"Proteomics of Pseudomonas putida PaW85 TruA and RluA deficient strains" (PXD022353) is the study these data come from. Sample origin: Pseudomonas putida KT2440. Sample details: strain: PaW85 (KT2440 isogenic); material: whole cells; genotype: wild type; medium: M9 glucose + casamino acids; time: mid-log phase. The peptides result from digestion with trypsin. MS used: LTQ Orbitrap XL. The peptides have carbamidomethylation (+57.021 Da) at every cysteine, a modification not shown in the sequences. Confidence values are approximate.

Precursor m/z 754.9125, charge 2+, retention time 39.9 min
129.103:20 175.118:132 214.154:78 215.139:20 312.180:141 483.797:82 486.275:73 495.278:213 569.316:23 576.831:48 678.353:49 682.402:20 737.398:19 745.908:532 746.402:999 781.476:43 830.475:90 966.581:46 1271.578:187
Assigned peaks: 175.118: y1 +R, 312.180: y2 +H, 569.316: y4 +KE, 682.402: y5 +I, 781.476: y6 +V, 966.581: y8 +GK, 483.797: y8++, 576.831: y10++ +AD, 214.154: a2, 745.908: p-H2O++, 746.402: p-NH3++
What it could be: {"QLDADGKVIKEHR": 0.50, "QLDADGKVLKEHR": 0.50}
Measured neutral mass: 1507.810 Da